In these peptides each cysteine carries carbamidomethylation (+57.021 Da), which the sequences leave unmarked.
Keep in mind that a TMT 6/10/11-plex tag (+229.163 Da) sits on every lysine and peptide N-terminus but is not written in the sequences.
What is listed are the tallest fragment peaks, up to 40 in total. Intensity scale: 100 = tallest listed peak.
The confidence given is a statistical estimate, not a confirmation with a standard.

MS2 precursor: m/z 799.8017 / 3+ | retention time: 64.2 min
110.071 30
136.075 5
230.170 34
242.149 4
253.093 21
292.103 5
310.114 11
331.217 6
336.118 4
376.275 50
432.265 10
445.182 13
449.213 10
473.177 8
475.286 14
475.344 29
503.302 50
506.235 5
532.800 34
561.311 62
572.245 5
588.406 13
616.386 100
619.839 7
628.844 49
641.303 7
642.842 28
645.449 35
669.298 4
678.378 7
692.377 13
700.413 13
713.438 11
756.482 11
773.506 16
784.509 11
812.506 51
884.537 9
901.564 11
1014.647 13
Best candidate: TTAIPVHDGYVLQQGIVK
Confidence in the match: 99%
Also possible: none in contention
Chemical formula: C104[13C]8H183N25[15N]2O30; Error: -0.0 ppm; Backbone bonds with an ion: 16 of 17; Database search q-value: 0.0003; Neutral mass: 2396.383 Da; Termini: one end was not made by the enzyme; Order not shown by the fragments: G15-I16
Annotated peaks:
| m/z | ion |
|---|---|
| 110.071 | imm. H |
| 136.075 | imm. Y |
| 230.170 | intact tag |
| 242.149 | internal LQ |
| 253.093 | internal HD |
| 310.114 | internal HDG |
| 331.217 | b1 |
| 336.118 | internal DGY |
| 376.275 | y1 |
| 432.265 | b2 |
| 449.213 | internal PVHD |
| 473.177 | internal HDGY |
| 475.286 | b7++ |
| 475.344 | y2 |
| 503.302 | b3 |
| 506.235 | internal PVHDG |
| 532.800 | b8++ |
| 561.311 | b9++ |
| 616.386 | b4 |
| 642.842 | b10++ |
| 645.449 | y4 |
| 669.298 | internal PVHDGY |
| 692.377 | b11++ |
| 713.438 | b5 |
| 756.482 | y5-NH3 |
| 773.506 | y5 |
| 784.509 | a6 |
| 812.506 | b6 |
| 884.537 | y6-NH3 |
| 901.564 | y6 |
| 1014.647 | y7 |

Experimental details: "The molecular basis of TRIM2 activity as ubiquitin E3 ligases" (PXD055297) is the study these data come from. Species in the dataset: Homo sapiens and Mus musculus. Sample details: method: TMT isobaric labelling, high pH reversed-phase fractionation, nanoLC-MS/MS DDA; fraction: fraction 3. The peptides result from digestion with trypsin. The data were collected using HCD fragmentation.